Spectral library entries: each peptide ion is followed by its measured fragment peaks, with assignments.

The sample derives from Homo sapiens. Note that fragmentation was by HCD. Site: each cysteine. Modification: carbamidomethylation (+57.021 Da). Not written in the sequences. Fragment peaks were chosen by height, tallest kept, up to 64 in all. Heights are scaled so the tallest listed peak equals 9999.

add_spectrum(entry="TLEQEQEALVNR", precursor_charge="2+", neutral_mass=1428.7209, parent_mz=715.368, masses=[120.081, 129.066, 129.102, 136.076, 167.082, 169.133, 171.113, 175.119, 181.097, 187.144, 197.129, 199.108, 212.103, 215.139, 229.119, 230.115, 238.119, 240.098, 241.081, 243.639, 258.108, 272.133, 289.163, 292.165, 325.186, 328.166, 329.143, 340.691, 344.182, 346.178, 352.116, 355.209, 369.138, 386.162, 387.148, 388.230, 389.225, 441.207, 459.258, 472.243, 501.314, 535.276, 572.353, 584.807, 612.363, 678.399, 701.395, 768.428, 770.435, 812.429, 829.455, 846.861, 862.511, 940.484, 958.497, 1050.535, 1069.524, 1070.535, 1086.564, 1087.554, 1091.563, 1197.587, 1215.591, 1216.611], heights=[1782, 683, 463, 674, 449, 757, 953, 2600, 1717, 9999, 715, 673, 1049, 4353, 690, 504, 575, 3176, 997, 795, 2729, 497, 3161, 947, 830, 594, 629, 438, 801, 598, 530, 573, 2088, 504, 496, 4477, 519, 589, 632, 594, 2986, 927, 4802, 491, 1924, 673, 4655, 2118, 503, 1691, 4558, 555, 2060, 732, 5063, 694, 682, 767, 3034, 766, 771, 848, 3142, 918], annotation=["", "", "", "", "", "", "", "y1", "", "a2", "b2-18", "", "", "b2", "", "internal EQ-28", "", "internal EQ-18", "", "", "internal EQ", "y2-17", "y2", "", "", "", "", "", "b3", "", "", "", "", "", "", "y3", "", "", "", "b4", "y4", "", "y5", "", "", "", "y6", "", "", "y7-17", "y7", "", "", "y8-18", "y8", "", "y9-17", "y9-17 isotope", "y9", "", "", "y10-18", "y10", ""])
Confidence in the match: 99%

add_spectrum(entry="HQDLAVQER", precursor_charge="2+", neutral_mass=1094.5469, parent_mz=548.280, masses=[110.072, 120.081, 127.087, 129.103, 136.076, 136.745, 138.065, 140.143, 142.230, 155.082, 155.093, 158.092, 169.270, 175.119, 193.097, 199.181, 220.120, 226.120, 234.124, 248.114, 249.097, 266.126, 274.104, 274.130, 277.202, 298.104, 300.593, 304.180, 305.198, 311.957, 322.189, 340.142, 345.132, 345.171, 346.114, 346.152, 364.125, 381.152, 397.188, 431.203, 432.221, 459.199, 502.238, 530.236, 530.762, 531.274, 601.169, 602.326, 646.332, 715.409, 830.435, 940.486, 941.466, 958.495, 1054.229, 1128.830], heights=[9682, 332, 223, 561, 736, 239, 314, 508, 227, 366, 1797, 331, 271, 2658, 532, 292, 352, 308, 2959, 1741, 2842, 2771, 296, 3354, 1413, 381, 350, 1196, 367, 324, 1556, 422, 430, 339, 9999, 626, 5512, 392, 448, 487, 765, 1606, 473, 2051, 1525, 653, 396, 1999, 1942, 4194, 6640, 649, 1454, 3786, 453, 470], annotation=["immonium H", "", "", "", "", "", "", "", "", "", "", "y1-17", "", "y1", "", "", "", "", "", "b2-18", "b2-17", "b2", "", "", "", "", "", "", "", "", "", "", "", "", "", "", "b3-17", "b3", "", "", "y3", "", "", "", "", "", "", "y5", "b6-18", "y6", "y7", "y8-18", "y8-17", "y8", "", ""])
Confidence in the match: 99%

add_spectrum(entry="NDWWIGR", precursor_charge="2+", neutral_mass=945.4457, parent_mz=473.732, masses=[110.072, 120.081, 129.103, 130.065, 132.081, 136.076, 143.045, 147.113, 157.061, 158.093, 159.092, 167.045, 170.061, 175.119, 184.072, 185.056, 187.087, 195.040, 202.083, 212.067, 213.051, 214.097, 215.114, 230.078, 232.141, 257.643, 269.088, 271.123, 272.178, 274.119, 284.103, 300.170, 302.114, 312.097, 328.199, 345.176, 345.225, 350.682, 353.125, 354.111, 357.121, 371.136, 373.166, 376.149, 381.120, 382.102, 388.165, 398.147, 399.129, 416.157, 421.700, 456.705, 465.222, 496.268, 498.179, 514.278, 531.305, 571.301, 602.239, 700.353, 717.384, 720.429, 832.410, 842.395], heights=[106, 259, 537, 1052, 500, 422, 445, 185, 280, 425, 5478, 409, 312, 1153, 1417, 707, 233, 101, 1637, 355, 494, 218, 356, 2261, 2715, 240, 401, 165, 439, 396, 302, 197, 288, 534, 288, 198, 4689, 456, 228, 209, 159, 603, 396, 103, 106, 420, 164, 181, 305, 1822, 258, 211, 239, 172, 185, 358, 9999, 782, 206, 777, 6186, 300, 1048, 1734], annotation=["", "", "", "", "", "", "", "", "", "y1-17", "immonium W", "", "", "y1", "", "", "", "", "a2", "b2-18", "b2-17", "", "y2-17", "b2", "y2", "y4-17^2", "", "", "internal WI-28", "internal DW-28", "", "internal WI", "internal DW", "", "y3-17", "", "y3", "y5-17^2", "", "", "", "", "internal WW", "", "", "", "a3", "b3-18", "b3-17", "b3", "", "", "prec-17^2", "", "", "y4-17", "y4", "", "b4", "y5-17", "y5", "", "y6", ""])
Confidence in the match: 99%

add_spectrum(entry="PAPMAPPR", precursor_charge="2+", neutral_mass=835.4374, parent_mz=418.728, masses=[110.072, 112.088, 115.088, 120.082, 129.103, 130.087, 136.077, 141.092, 141.103, 147.114, 149.013, 149.024, 153.103, 156.078, 158.094, 159.078, 159.114, 166.062, 167.035, 169.098, 169.112, 173.130, 175.120, 175.134, 186.126, 191.119, 195.115, 201.107, 201.126, 212.141, 213.124, 225.100, 229.102, 232.143, 233.130, 234.125, 239.116, 240.136, 244.131, 251.152, 255.148, 272.174, 274.190, 282.129, 284.012, 300.140, 306.162, 309.195, 329.194, 334.683, 351.216, 352.200, 369.228, 397.193, 422.255, 423.240, 440.265, 563.267, 571.306, 593.320, 668.360, 676.352, 733.376, 739.398], heights=[1448, 173, 244, 1429, 2502, 568, 699, 195, 3659, 425, 198, 5146, 4118, 540, 672, 189, 182, 221, 157, 2386, 175, 153, 2529, 145, 161, 233, 144, 4314, 217, 556, 148, 201, 2780, 228, 214, 202, 358, 187, 191, 994, 441, 378, 653, 196, 198, 1288, 410, 471, 188, 1775, 421, 1727, 3586, 223, 188, 204, 9999, 718, 5400, 146, 6367, 359, 173, 552], annotation=["", "immonium R-17", "", "", "", "", "", "", "a2", "", "", "", "", "", "y1-17", "", "", "", "", "b2", "", "", "y1", "", "", "", "internal PP", "internal PM-28", "", "", "", "", "internal PM", "", "", "", "", "", "", "", "y2-17", "y2", "", "", "", "internal APM", "", "", "", "y6^2", "y3-18", "y3-17", "y3", "b4", "y4-18", "y4-17", "y4", "", "y5", "", "y6", "", "", "y7"])
Confidence in the match: 99%

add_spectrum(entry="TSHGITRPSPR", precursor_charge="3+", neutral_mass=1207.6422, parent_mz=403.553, masses=[110.065, 110.072, 112.087, 115.086, 116.071, 129.102, 143.082, 143.118, 147.113, 157.110, 158.093, 161.092, 167.093, 171.112, 175.119, 179.060, 189.087, 195.087, 197.104, 208.072, 212.101, 225.098, 228.632, 246.098, 255.145, 264.110, 269.166, 272.174, 282.119, 283.163, 290.123, 306.683, 308.135, 326.146, 334.859, 340.862, 344.189, 352.523, 353.936, 358.193, 363.869, 367.196, 369.871, 373.201, 375.870, 377.201, 382.874, 386.148, 386.203, 387.187, 388.220, 397.550, 401.732, 413.749, 442.259, 456.257, 499.745, 500.234, 502.279, 510.789, 545.293, 554.305, 696.378, 866.498], heights=[146, 2136, 106, 113, 216, 174, 220, 444, 106, 116, 144, 600, 109, 130, 522, 102, 215, 406, 110, 124, 109, 287, 121, 208, 173, 118, 108, 163, 119, 271, 182, 190, 439, 208, 123, 6381, 162, 144, 112, 781, 194, 476, 1620, 138, 445, 615, 232, 115, 770, 519, 117, 482, 160, 518, 9999, 1236, 128, 147, 471, 4128, 185, 1388, 717, 168], annotation=["", "immonium H", "immonium R-17", "", "", "", "", "internal GI-28", "", "y1-18", "y1-17", "a2", "internal HG-28", "internal GI", "y1", "", "b2", "internal HG", "internal SH-28", "", "", "internal SH", "y4^2", "", "y2-17", "internal SHG-18", "", "y2", "internal SHG", "", "", "y5^2", "b3-18", "b3", "", "y9^3", "", "", "", "", "", "", "y10^3", "", "", "b7^2", "", "", "", "", "", "prec-18^3", "", "y7^2", "y8^2", "y4", "", "", "y9-17^2", "y9^2", "", "y10^2", "y6-17", ""])
Confidence in the match: 99%